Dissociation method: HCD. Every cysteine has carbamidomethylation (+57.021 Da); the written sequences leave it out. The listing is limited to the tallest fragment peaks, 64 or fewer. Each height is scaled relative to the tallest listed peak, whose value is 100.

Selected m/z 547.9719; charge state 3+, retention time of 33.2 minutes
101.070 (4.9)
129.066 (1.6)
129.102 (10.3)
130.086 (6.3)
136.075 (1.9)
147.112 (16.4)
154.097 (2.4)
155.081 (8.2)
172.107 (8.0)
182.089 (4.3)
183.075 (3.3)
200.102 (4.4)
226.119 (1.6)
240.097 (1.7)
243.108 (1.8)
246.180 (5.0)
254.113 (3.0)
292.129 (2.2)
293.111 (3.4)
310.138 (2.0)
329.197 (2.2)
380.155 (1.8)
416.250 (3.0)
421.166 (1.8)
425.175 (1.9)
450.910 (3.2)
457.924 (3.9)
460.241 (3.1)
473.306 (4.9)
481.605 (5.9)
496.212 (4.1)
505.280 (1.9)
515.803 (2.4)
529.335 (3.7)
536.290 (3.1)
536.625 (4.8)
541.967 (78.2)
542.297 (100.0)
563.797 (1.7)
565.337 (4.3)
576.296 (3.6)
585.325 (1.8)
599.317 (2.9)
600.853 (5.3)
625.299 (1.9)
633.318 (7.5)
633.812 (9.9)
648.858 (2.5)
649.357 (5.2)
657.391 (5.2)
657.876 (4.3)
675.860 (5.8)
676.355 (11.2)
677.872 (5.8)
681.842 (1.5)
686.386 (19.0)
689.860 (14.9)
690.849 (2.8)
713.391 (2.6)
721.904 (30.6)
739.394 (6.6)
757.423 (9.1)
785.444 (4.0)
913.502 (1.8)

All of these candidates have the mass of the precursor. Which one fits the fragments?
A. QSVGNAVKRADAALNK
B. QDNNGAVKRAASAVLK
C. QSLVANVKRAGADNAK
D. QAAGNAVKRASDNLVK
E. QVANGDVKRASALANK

Selected: D, QAAGNAVKRASDNLVK. b and y ions matched: 4 for A, 2 for B, 2 for C, 11 for D and 5 for E.

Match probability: 99%
Fragment annotation:
147.112  y(1)
246.180  y(2)
473.306  y(4)
515.803  y(9)++
565.337  y(10)++
600.853  y(11)++
657.876  y(12)++
686.386  y(13)++
457.924  y(13)+++
721.904  y(14)++
481.605  y(14)+++
757.423  y(15)++
505.280  y(15)+++
200.102  b(2)
129.102  y(1)-H2O
130.086  y(1)-NH3
649.357  y(12)-NH3++
677.872  y(13)-NH3++
713.391  y(14)-NH3++
182.089  b(2)-H2O
183.075  b(2)-NH3
254.113  b(3)-NH3
425.175  b(5)-NH3
496.212  b(6)-NH3
576.296  b(12)-H2O++
633.318  b(13)-H2O++
633.812  b(13)-NH3++
689.860  b(14)-H2O++
739.394  b(15)-H2O++
101.070  a(1)
172.107  a(2)
541.967  p-H2O+++
542.297  p-NH3+++
129.066  int(AG)
243.108  int(AGN)